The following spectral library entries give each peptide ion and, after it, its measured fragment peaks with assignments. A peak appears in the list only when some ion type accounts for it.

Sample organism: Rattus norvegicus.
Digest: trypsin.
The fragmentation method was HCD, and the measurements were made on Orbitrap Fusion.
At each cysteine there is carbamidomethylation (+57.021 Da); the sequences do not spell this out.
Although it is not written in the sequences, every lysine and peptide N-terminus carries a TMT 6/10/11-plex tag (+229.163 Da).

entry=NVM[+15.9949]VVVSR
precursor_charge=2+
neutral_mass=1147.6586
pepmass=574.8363
158.0924  3 y(1)-NH3+
175.1189  13 y(1)+
230.1702  9 tag ion
245.1245  7 y(2)-NH3+
316.2185  6 a(1)+
344.1934  3 y(3)-NH3+
344.2136  12 b(1)+
415.2871  22 a(2)+
443.2821  10 b(2)+
460.2880  2 y(4)+
526.3191  10 b(3)-CH4SO+
542.8378  100 prec-CH4SO++
559.3563  4 y(5)+
590.3174  5 b(3)+
625.3876  17 b(4)-CH4SO+
642.3936  8 y(6)-CH4SO+
689.3861  4 b(4)+
724.4557  13 b(5)-CH4SO+
741.4618  5 y(7)-CH4SO+
788.4536  2 b(5)+
823.5243  4 b(6)-CH4SO+
$$$$
Probability correct: 0.99

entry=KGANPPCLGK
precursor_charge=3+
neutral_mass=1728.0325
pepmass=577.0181
230.0956  7 PC-CO internal
230.1700  65 tag ion
258.0905  13 PC internal
322.7285  16 b(2)++
355.1437  8 PPC internal
358.2476  23 b(3)++
376.2762  17 y(1)+
402.2362  15 y(5)++
415.2688  100 b(4)++
433.2974  49 y(2)+
450.7625  23 y(6)++
463.7953  24 b(5)++
546.3818  37 y(3)+
587.4284  10 b(1)+
644.4508  10 b(2)+
687.4929  13 a(3)+
706.4124  33 y(4)+
715.4874  10 b(3)+
801.5356  11 a(4)+
803.4653  49 y(5)+
829.5310  44 b(4)+
900.5181  35 y(6)+
$$$$
Probability correct: 0.99